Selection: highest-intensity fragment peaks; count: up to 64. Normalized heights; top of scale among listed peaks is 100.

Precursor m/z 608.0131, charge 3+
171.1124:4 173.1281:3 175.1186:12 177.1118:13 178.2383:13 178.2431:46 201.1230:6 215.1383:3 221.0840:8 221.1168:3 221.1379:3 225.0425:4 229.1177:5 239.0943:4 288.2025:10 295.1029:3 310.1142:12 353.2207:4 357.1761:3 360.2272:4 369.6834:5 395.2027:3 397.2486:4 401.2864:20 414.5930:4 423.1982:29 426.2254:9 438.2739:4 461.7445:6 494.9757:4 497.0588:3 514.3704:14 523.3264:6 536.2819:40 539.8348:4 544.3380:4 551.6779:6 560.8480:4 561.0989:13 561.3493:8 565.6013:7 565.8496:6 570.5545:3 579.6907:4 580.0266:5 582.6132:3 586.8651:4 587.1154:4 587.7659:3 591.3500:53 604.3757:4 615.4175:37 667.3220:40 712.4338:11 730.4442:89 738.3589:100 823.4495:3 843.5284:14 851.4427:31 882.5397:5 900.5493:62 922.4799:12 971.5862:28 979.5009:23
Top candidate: [+43.0058]-EHLLMALAGIDTLLIR
Posterior probability: 0.85
Other candidates: none
Molecular formula: C81H140N22O23S
Monoisotopic mass: 1821.0182 Da
Error: -0.4 ppm
Share of listed intensity explained: 70%
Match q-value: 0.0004
Protein: Basement membrane-specific heparan sulfate proteoglycan core protein (HSPG2, P98160)
Protein's organism: Homo sapiens
Observed mass: 1821.017 Da
Assigned peaks: 171.1124 GI internal, 175.1186 y1, 201.1230 ID-CO internal, 215.1383 TL internal, 229.1177 ID internal, 288.2025 y2, 310.1142 b2, 357.1761 AGID internal, 369.6834 b6++, 395.2027 a3, 401.2864 y3, 423.1982 b3, 426.2254 b7++, 461.7445 b8++, 514.3704 y4, 536.2819 b4, 615.4175 y5, 667.3220 b5, 712.4338 y6-H2O, 730.4442 y6, 738.3589 b6, 823.4495 a7, 843.5284 y7, 851.4427 b7, 882.5397 y8-H2O, 900.5493 y8, 922.4799 b8, 971.5862 y9, 979.5009 b9

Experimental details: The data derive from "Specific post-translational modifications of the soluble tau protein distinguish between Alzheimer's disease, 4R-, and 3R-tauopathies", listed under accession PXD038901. The sample was sourced from Homo sapiens. Sarkosyl fractionation of cortex; soluble tau immunoprecipitated (HJ8.7), insoluble pellet urea-solubilised; trypsin digestion; nanoLC C18, Orbitrap Fusion Lumos, DDA HCD for PTMs and SureQuant PRM with AQUA peptides for isoforms. Sample details: material: post mortem brain cortex. Protein digestion was performed with trypsin. Recorded with HCD fragmentation (instrument: Orbitrap Fusion Lumos).